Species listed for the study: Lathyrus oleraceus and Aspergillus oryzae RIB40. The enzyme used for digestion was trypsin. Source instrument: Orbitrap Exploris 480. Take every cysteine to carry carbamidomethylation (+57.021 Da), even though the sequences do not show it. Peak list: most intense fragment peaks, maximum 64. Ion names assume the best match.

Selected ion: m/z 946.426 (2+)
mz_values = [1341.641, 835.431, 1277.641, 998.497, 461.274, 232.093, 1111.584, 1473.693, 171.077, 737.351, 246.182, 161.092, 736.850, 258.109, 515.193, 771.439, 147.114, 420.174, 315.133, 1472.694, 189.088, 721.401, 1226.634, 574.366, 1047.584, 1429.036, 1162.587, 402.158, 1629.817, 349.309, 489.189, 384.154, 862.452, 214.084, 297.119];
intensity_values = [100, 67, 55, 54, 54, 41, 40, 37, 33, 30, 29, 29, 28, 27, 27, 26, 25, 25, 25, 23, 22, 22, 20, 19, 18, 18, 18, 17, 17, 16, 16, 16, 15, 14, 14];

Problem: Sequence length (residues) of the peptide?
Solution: 17 residues in total.

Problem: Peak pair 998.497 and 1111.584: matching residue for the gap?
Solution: Taking the difference yields 113.087, in agreement with leucine or isoleucine (L/I), residue mass 113.084.

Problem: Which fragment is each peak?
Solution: 147.11 y1, 246.18 y2, 461.27 y4, 574.37 y5, 721.40 y6, 835.43 y7, 998.50 y8, 1111.58 y9, 1341.64 y11, 1472.69 y12, 736.85 y12^2+, 189.09 b2, 420.17 b5, 771.44 y7-CH4SO, 1047.58 y9-CH4SO, 1277.64 y11-CH4SO, 171.08 b2-H2O, 258.11 b3-H2O, 315.13 b4-H2O, 402.16 b5-H2O, 161.09 a2, 214.08 int. SGS-H2O, 232.09 int. SGS, 737.35 y12^2+ isotope, 1473.69 y12 isotope

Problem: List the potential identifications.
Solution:
1. STSGSMDDLYNM(+15.99)INTVK	99%

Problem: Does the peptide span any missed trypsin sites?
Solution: None present.